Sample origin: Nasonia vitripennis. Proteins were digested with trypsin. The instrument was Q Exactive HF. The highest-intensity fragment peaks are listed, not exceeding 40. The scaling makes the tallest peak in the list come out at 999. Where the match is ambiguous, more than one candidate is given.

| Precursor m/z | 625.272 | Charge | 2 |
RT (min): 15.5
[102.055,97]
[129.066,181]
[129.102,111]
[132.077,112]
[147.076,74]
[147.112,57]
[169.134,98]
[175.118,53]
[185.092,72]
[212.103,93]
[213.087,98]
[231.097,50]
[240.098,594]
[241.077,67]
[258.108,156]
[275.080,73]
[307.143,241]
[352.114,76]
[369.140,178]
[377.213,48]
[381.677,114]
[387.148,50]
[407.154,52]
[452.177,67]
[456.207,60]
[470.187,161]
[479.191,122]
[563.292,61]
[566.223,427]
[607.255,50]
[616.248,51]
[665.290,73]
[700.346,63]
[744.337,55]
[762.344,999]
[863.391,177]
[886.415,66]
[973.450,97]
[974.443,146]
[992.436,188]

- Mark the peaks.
  147.112: y1, 307.143: y2, 479.191: y4, 566.223: y5, 665.290: y6, 762.344: y7, 381.677: y7^2+, 863.391: y8, 992.436: y9, 258.108: b2, 387.148: b3, 129.102: y1-H2O, 744.337: y7-H2O, 240.098: b2-H2O, 369.140: b3-H2O, 470.187: b4-H2O, 102.055: a1, 213.087: int. ET-H2O, 231.097: int. ET, 456.207: int. QETP

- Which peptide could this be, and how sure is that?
  EQETPVSGDC(cam)K, near certain, 99%

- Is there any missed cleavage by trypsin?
  Zero missed sites.

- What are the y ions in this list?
  y1, y2, y4, y5, y6, y7, y8 and y9.